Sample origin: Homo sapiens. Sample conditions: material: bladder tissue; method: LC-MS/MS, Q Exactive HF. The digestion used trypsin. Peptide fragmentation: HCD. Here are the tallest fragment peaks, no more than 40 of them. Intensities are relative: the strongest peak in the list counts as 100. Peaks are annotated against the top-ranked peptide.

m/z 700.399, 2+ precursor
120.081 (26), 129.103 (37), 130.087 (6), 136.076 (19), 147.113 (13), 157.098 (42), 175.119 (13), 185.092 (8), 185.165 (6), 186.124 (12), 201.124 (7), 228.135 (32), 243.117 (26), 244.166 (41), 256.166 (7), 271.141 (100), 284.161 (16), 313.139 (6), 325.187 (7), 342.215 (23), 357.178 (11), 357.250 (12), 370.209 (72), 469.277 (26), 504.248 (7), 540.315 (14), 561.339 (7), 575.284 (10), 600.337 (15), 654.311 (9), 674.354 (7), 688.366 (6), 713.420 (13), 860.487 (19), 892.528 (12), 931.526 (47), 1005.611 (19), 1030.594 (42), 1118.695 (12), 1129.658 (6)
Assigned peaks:
m/z 120.081: immonium F
m/z 129.103: a1
m/z 130.087: y1-NH3
m/z 147.113: y1
m/z 157.098: b1
m/z 228.135: internal-LN
m/z 244.166: y2
m/z 271.141: b2
m/z 342.215: a3
m/z 357.178: internal-LNE
m/z 357.250: y3
m/z 370.209: b3
m/z 469.277: b4
m/z 504.248: internal-FLNE
m/z 540.315: b5
m/z 600.337: y5
m/z 713.420: y6
m/z 860.487: y7
m/z 931.526: y8
m/z 1030.594: y9
m/z 1129.658: y10
Proposed sequence: (carb)-LNVVAFLNELPK [very strong]
Elemental formula: C65H106N16O18
From protein: Nuclear RNA export factor 1 (NXF1, Q9UBU9)
Location: 460-471
Taxon: Homo sapiens
Precursor neutral mass: 1398.783 Da